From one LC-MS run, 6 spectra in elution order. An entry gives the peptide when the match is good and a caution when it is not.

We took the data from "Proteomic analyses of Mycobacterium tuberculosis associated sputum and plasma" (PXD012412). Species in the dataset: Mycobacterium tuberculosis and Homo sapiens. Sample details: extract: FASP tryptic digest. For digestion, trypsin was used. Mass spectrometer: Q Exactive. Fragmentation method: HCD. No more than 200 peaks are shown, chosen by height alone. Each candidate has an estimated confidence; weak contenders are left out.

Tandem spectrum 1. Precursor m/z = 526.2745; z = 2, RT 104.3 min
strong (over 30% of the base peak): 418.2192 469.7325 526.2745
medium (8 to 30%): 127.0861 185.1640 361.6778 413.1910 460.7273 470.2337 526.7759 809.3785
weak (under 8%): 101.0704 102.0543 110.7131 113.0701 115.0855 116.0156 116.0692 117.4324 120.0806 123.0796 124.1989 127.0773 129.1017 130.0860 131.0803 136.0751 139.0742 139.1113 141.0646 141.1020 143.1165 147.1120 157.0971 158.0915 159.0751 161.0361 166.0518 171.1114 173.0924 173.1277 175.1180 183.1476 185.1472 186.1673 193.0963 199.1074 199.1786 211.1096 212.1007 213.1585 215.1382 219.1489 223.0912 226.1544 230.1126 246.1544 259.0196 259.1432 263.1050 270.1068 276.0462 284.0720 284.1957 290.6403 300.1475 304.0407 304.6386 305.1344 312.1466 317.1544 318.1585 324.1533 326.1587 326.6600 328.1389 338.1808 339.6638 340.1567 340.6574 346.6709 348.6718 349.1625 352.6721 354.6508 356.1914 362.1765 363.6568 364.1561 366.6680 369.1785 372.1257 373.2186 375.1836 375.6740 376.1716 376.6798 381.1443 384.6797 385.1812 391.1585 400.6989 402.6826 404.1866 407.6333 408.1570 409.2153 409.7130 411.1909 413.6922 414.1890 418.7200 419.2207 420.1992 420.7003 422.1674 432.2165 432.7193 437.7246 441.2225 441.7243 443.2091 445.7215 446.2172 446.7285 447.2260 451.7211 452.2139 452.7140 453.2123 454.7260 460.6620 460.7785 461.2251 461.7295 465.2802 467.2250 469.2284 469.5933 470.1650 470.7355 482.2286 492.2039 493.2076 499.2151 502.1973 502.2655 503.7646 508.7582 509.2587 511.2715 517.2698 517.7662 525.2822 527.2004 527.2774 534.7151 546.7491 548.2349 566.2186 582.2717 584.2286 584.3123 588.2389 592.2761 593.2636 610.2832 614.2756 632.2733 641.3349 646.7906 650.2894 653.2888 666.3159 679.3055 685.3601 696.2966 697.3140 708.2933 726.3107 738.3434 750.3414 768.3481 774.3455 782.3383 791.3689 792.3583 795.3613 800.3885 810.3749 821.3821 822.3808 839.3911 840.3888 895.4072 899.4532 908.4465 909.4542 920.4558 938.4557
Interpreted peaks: none
Best match: no confident match

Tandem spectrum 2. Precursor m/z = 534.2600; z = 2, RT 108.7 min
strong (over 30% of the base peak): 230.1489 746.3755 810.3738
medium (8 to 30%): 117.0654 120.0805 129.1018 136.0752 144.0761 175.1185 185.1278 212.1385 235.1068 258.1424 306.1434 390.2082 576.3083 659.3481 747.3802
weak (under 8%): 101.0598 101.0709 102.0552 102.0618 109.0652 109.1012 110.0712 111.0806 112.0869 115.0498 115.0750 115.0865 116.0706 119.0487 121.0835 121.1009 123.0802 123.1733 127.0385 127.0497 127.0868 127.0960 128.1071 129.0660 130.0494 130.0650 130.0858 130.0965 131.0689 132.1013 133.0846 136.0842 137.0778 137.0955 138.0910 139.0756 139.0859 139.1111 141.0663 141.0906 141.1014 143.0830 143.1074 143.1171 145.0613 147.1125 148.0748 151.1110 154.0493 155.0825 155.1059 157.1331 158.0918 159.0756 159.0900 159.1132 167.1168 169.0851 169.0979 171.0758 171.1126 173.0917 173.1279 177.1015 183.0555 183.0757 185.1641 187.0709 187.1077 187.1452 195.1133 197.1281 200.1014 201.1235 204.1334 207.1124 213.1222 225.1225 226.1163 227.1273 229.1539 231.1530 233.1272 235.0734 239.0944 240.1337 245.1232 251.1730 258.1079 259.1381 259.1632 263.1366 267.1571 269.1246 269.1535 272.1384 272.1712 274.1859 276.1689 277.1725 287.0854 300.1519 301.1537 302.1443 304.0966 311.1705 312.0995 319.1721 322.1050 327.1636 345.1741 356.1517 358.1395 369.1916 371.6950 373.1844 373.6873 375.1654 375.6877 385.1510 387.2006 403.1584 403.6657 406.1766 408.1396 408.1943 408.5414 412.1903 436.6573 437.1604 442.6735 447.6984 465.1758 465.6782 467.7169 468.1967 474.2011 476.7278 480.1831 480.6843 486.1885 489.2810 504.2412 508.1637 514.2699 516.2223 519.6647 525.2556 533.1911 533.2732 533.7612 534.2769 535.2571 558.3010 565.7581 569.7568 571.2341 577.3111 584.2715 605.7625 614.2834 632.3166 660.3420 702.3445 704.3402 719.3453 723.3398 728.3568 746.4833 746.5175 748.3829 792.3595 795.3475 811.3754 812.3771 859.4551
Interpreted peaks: 112.09 imm(R-NH3), 117.07 a1, 145.06 b1, 158.09 y1-NH3, 175.12 y1, 230.15 a2, 231.15 a2 M+1, 240.13 b2-H2O, 245.12 y2-NH3, 258.14 b2, 302.14 y3-NH3, 304.10 int. SM(+15.99)S-H2O, 319.17 y3, 322.11 int. SM(+15.99)S, 327.16 b3-H2O, 345.17 b3, 373.18 y4-NH3, 390.21 y4, 474.20 b4-H2O, 489.28 y5, 525.26 parent-H2O++, 558.30 y6-H2O, 576.31 y6, 577.31 y6 M+1, 659.35 y7-CH4SO, 723.34 y7, 746.38 y8-CH4SO, 747.38 y8-CH4SO M+1, 748.38 y8-CH4SO M+2, 792.36 y8-H2O, 810.37 y8, 811.38 y8 M+1, 812.38 y8 M+2, 859.46 y9-CH4SO
Best match: (+57.02)-SISM(+15.99)SVAGSR (70%)

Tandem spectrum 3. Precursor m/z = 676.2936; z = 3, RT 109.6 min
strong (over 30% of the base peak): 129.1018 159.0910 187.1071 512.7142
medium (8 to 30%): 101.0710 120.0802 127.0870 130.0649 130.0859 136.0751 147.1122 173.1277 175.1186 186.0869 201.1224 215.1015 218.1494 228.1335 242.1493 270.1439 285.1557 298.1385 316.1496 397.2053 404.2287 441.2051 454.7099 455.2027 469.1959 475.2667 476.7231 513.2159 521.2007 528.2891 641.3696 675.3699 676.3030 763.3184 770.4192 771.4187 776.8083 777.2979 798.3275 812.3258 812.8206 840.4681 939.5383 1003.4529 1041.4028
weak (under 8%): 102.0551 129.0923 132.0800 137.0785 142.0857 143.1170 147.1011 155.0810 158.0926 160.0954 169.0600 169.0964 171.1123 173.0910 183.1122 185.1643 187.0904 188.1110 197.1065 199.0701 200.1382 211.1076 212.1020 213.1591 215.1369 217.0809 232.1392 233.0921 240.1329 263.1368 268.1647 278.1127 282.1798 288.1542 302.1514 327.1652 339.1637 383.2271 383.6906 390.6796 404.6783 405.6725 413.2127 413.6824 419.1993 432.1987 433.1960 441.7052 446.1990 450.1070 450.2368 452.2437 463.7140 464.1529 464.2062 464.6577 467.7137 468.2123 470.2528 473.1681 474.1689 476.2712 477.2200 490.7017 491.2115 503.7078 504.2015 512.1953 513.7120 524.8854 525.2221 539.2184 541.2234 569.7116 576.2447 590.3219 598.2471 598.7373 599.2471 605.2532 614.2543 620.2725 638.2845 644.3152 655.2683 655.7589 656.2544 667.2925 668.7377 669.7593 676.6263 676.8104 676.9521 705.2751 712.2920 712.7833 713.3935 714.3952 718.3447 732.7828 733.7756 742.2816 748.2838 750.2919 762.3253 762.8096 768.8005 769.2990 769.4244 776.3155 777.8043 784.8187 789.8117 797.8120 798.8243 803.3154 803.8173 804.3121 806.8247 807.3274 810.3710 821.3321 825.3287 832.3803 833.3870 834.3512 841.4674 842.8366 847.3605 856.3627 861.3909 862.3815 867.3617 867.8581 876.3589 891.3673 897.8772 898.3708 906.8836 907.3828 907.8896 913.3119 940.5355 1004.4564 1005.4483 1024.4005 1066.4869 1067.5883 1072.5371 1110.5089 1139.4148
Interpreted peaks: 101.07 imm(Q), 102.06 imm(E), 129.10 y1-H2O, 130.09 y1-NH3, 147.11 y1, 159.09 imm(W), 160.10 imm(W) M+1, 187.11 a2, 188.11 a2 M+1, 200.14 y2-H2O, 201.12 y2-NH3, 215.10 b2, 218.15 y2, 288.15 a3, 298.14 b3-H2O, 316.15 b3, 397.21 b4-H2O, 404.23 y3, 475.27 y4, 476.27 y4 M+1, 569.71 y10-H2O++, 718.34 y6, 750.29 y13++, 770.42 b7, 797.81 y14-H2O++, 798.33 y14-NH3++, 798.82 y14-NH3++ M+1, 806.82 y14++, 807.33 y14++ M+1, 832.38 y7, 833.39 y7 M+1, 847.36 y15-H2O++, 856.36 y15++, 897.88 y16-H2O++, 898.37 y16-H2O++ M+1, 906.88 y16++, 907.38 y16++ M+1, 907.89 y16++ M+2, 1003.45 y9, 1004.46 y9 M+1, 1024.40 b9, 1139.41 y10-NH3
Best match: DVTVLQNTDGNNNEAWAK with a calcium ion in place of two protons (+37.947 Da) (unlocalised) (90%)

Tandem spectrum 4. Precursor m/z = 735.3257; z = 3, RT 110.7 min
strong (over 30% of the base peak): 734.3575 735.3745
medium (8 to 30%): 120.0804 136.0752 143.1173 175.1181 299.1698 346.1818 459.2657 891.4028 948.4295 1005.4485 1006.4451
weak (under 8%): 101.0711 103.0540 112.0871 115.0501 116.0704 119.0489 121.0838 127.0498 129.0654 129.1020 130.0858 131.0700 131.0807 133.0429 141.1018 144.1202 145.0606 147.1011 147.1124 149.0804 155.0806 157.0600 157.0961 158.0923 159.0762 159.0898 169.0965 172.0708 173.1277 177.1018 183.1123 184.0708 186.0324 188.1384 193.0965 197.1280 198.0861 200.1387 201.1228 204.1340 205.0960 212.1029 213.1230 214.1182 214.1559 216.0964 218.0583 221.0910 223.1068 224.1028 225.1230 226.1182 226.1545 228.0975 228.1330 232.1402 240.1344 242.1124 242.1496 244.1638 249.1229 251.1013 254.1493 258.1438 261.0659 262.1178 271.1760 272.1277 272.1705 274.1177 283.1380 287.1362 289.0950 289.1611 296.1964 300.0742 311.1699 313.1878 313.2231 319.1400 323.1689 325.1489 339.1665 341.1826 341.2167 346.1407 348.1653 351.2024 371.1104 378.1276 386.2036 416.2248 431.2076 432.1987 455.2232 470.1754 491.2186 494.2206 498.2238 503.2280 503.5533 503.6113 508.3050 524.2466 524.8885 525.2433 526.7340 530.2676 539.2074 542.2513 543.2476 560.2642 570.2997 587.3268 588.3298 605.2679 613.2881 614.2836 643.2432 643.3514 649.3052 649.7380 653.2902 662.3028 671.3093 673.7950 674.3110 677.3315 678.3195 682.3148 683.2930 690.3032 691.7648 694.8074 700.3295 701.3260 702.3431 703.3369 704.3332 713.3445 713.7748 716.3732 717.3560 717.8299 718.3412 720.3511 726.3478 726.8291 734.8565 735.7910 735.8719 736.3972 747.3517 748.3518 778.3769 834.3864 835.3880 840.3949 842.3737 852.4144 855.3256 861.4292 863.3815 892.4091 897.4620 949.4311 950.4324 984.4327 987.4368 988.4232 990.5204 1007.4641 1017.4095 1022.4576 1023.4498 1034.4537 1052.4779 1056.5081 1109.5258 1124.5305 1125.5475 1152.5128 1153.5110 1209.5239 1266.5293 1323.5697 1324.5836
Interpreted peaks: 101.07 imm(Q), 112.09 imm(R-NH3), 115.05 int. GG, 120.08 imm(F), 121.08 imm(F) M+1, 127.05 int. GS-H2O, 131.08 int. SA-CO, 133.04 imm(C(cam)), 136.08 imm(Y), 143.12 a1, 144.12 a1 M+1, 145.06 int. GS, 158.09 y1-NH3, 159.08 int. SA, 172.07 int. GGG, 175.12 y1, 177.10 int. GF-CO, 193.10 int. YG-CO, 198.09 int. QS-H2O, 205.10 int. GF, 214.16 int. QL-CO, 216.10 int. QS, 221.09 int. YG, 223.11 int. SY-CO, 228.13 int. LGG, 232.14 y2, 242.15 int. QL, 251.10 int. SY, 262.12 int. GGF, 271.18 a2, 289.10 int. C(+57.02)Q, 289.16 y3, 299.17 b2, 319.14 int. GGGF, 346.18 y4, 386.20 b3, 455.22 b4-H2O, 459.27 y5, 494.22 y11-H2O++, 503.23 y11++, 542.25 b5-H2O, 560.26 b5, 570.30 y6-NH3, 587.33 y6, 588.33 y6 M+1, 605.27 y13++, 613.29 b6-H2O, 614.28 b6-NH3, 653.29 y15-H2O++, 662.30 y15++, 700.33 b7-H2O, 718.34 b7, 747.35 y7, 748.35 y7 M+1, 834.39 y8, 835.39 y8 M+1, 863.38 b8-H2O, 891.40 y9, 892.41 y9 M+1, 948.43 y10, 949.43 y10 M+1, 950.43 y10 M+2, 987.44 y11-H2O, 988.42 y11-NH3, 1005.45 y11, 1006.45 y11 M+1, 1034.45 b11-H2O, 1152.51 y12, 1153.51 y12 M+1, 1209.52 y13, 1323.57 y15, 1324.58 y15 M+1
Best match: (+57.02)-LQSSSASYGGGFGGGSC(+57.02)QLGGGR (70%)

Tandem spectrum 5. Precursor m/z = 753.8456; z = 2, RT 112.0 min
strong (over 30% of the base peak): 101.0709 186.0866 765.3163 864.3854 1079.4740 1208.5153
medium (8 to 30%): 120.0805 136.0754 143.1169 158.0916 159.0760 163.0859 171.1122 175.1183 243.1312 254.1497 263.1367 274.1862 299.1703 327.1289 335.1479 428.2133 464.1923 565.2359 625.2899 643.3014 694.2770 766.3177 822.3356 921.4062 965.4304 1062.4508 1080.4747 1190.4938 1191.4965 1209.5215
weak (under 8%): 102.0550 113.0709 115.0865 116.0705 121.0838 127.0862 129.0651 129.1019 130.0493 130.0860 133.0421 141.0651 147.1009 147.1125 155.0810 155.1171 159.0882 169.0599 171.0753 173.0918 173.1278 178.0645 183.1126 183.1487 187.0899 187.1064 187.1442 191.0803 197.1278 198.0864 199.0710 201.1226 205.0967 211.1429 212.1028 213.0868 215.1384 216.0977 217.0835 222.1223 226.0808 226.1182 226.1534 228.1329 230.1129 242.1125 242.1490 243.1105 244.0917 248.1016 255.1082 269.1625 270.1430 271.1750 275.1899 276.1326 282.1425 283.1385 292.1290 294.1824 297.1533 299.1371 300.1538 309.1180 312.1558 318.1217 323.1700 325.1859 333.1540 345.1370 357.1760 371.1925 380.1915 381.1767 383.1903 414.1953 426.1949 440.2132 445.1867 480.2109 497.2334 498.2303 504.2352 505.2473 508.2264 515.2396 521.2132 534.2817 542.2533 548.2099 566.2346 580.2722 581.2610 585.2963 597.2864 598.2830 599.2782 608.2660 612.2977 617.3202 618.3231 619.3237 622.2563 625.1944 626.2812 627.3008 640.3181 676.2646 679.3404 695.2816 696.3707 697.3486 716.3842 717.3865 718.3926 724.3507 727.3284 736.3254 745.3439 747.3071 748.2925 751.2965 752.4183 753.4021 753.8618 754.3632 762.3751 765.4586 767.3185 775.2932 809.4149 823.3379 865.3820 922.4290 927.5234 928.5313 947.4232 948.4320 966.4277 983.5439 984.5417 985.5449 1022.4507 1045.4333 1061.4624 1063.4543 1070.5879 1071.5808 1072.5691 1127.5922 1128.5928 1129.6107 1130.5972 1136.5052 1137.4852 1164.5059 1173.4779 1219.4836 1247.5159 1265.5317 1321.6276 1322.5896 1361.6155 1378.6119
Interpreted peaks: 101.07 a1, 102.06 imm(E), 129.07 b1, 133.04 imm(C(cam)), 143.12 int. GL-CO, 158.09 a2, 171.11 int. GL, 173.13 int. TV-CO, 175.12 y1, 183.11 int. TV-H2O, 186.09 b2, 187.09 b2 M+1, 198.09 int. NT-H2O, 201.12 int. TV, 215.14 int. LE-CO, 216.10 int. NT, 226.08 int. EN-H2O, 243.13 int. LE, 244.09 int. EN, 271.18 a3, 282.14 int. GLE-H2O, 299.17 b3, 300.15 int. GLE, 318.12 y2-NH3, 327.13 int. ENT-H2O, 335.15 y2, 345.14 int. ENT, 357.18 int. LEN, 414.20 int. GLEN, 428.21 b4, 464.19 y3, 542.25 b5, 548.21 y4-NH3, 565.24 y4, 566.23 y4 M+1, 625.29 b6-H2O, 626.28 b6-NH3, 643.30 b6, 676.26 y5-H2O, 694.28 y5, 695.28 y5 M+1, 747.31 y6-H2O, 748.29 y6-NH3, 765.32 y6, 766.32 y6 M+1, 767.32 y6 M+2, 864.39 y7, 865.38 y7 M+1, 947.42 y8-H2O, 948.43 y8-H2O M+1, 965.43 y8, 966.43 y8 M+1, 1061.46 y9-H2O, 1062.45 y9-NH3, 1063.45 y9-NH3 M+1, 1079.47 y9, 1080.47 y9 M+1, 1191.50 y10-NH3, 1208.52 y10, 1209.52 y10 M+1, 1378.61 y12
Best match: (+57.02)-AGLENTVAETEC(+57.02)R (90%)
Calculated mass: 1505.6780 Da
Cleavages seen: 12 of 12
Order not fixed by the main ion series: none

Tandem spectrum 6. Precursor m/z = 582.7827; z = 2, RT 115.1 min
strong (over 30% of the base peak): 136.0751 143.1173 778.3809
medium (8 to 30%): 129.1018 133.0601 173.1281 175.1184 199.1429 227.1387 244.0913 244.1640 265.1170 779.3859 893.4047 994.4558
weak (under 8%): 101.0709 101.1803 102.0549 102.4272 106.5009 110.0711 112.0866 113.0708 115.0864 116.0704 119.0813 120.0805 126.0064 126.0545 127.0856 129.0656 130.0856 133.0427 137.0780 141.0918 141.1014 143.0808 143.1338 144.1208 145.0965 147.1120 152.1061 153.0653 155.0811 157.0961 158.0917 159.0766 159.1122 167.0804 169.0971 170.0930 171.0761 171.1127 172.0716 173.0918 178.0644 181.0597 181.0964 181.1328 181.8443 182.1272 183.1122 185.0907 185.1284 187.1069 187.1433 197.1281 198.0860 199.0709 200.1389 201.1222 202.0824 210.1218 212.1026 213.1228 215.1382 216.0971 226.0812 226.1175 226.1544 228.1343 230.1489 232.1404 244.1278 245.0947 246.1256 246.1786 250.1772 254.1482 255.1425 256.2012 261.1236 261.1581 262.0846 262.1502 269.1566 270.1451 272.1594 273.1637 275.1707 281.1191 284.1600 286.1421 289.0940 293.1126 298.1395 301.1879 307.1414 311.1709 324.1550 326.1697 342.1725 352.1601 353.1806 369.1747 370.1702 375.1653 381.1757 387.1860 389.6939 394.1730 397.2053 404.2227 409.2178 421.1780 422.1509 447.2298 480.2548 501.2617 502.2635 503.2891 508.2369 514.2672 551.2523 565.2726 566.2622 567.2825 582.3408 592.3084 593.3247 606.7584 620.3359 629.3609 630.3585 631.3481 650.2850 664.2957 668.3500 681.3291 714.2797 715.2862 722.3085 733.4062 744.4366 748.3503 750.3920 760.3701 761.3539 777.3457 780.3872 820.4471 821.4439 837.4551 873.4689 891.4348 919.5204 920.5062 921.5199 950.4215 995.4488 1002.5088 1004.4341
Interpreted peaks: 112.09 imm(R-NH3), 120.08 imm(F), 143.12 a1, 144.12 a1 M+1, 158.09 y1-NH3, 159.08 int. SA, 171.11 b1, 175.12 y1, 202.08 int. NS, 212.10 int. PN, 244.16 a2, 254.15 b2-H2O, 262.15 y2, 272.16 b2, 273.16 b2 M+1, 369.17 b3-H2O, 370.17 int. PNSA, 387.19 b3, 389.69 y7++, 409.22 y3, 480.25 y4, 567.28 y5, 664.30 y6-NH3, 681.33 y6, 760.37 y7-H2O, 761.35 y7-NH3, 778.38 y7, 779.39 y7 M+1, 780.39 y7 M+2, 893.40 y8, 994.46 y9
Best match: (+57.02)-LTDPNSAFSR (85%)
Calculated mass: 1163.5571 Da
Cleavages seen: 9 of 9
Order not fixed by the main ion series: none